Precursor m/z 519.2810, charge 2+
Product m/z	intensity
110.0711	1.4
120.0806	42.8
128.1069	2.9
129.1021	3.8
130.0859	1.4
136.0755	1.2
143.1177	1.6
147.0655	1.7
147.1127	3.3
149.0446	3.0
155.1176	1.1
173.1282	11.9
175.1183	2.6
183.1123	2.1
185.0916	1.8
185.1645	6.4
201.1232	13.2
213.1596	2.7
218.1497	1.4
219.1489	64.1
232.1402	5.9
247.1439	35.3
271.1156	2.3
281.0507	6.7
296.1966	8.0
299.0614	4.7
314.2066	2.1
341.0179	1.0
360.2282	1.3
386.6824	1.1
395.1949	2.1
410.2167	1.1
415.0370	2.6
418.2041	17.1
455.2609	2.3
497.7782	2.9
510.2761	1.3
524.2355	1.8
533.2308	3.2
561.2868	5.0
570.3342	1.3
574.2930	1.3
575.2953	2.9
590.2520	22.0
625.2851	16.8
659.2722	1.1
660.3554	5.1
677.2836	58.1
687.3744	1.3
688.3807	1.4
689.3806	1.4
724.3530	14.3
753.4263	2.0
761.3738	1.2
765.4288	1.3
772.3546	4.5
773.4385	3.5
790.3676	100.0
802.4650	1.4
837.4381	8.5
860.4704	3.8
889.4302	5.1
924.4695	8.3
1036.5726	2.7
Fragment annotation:
mz,ion
147.1127,y1
395.1949,y3
524.2355,y4
625.2851,y5
724.3530,y6
837.4381,y7
924.4695,y8
201.1232,b2
314.2066,b3
129.1021,y1-H2O
130.0859,y1-NH3
561.2868,y5-CH4SO
660.3554,y6-CH4SO
773.4385,y7-CH4SO
410.2167,y7-H2O^2+
860.4704,y8-CH4SO
183.1123,b2-H2O
296.1966,b3-H2O
173.1282,a2
510.2761,precursor-H2O^2+
Best candidate: LSLVTEM[Oxidation]TK (99%)
Chemical formula: C44H80N10O16S
Calculated mass: 1036.5474 Da
Mass error: -0.0 ppm
Explained intensity: 21%
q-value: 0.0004
Residues the ladder does not order: M7-T8

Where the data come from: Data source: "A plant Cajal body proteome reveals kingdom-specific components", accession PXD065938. The sample was taken from Nicotiana benthamiana. Experimental condition: material: leaf nuclear fractions and isolated Cajal bodies; extract: fluorescence-activated sorted nuclei and particles, crosslink reversed; method: label-free, Orbitrap Exploris 480, top20 HCD; pooled peak list. Peptides were generated by digestion with trypsin. Where isotope peaks gave a fragment's charge, it was converted to its singly charged m/z.